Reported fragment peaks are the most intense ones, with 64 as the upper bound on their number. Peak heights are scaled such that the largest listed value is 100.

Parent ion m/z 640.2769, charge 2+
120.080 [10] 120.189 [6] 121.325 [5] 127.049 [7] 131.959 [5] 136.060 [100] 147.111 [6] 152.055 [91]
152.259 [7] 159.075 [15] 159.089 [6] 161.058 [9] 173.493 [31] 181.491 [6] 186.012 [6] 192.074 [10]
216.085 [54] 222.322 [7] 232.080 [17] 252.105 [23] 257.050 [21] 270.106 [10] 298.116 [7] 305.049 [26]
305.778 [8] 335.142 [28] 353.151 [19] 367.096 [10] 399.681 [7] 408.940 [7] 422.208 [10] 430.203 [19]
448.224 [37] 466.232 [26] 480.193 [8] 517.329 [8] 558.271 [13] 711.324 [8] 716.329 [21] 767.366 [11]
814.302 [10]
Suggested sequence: NHTIPGFQQAS(ph) (firm, 99%)
From protein: Steroid receptor RNA activator 1 (SRA1, Q9HD15)
Position in protein: 214-224
Protein's organism: Homo sapiens
Annotated peaks: 186.01 = y1 +S(ph), 257.05 = y2 +A, 814.30 = y7, 252.11 = b2 +NH, 353.15 = b3 +T, 466.23 = b4 +I, 767.37 = b7 +PGF, 448.22 = b8^2 +Q, 159.08 = y2-98, 367.10 = y3-18, 716.33 = y7-98, 335.14 = b3-18, 430.20 = int. PGFQ, 120.08 = F immonium

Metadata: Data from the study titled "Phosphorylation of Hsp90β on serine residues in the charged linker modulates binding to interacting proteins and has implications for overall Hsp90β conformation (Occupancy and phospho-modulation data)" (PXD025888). The biological source of the sample is Homo sapiens. Instrument = Orbitrap Fusion.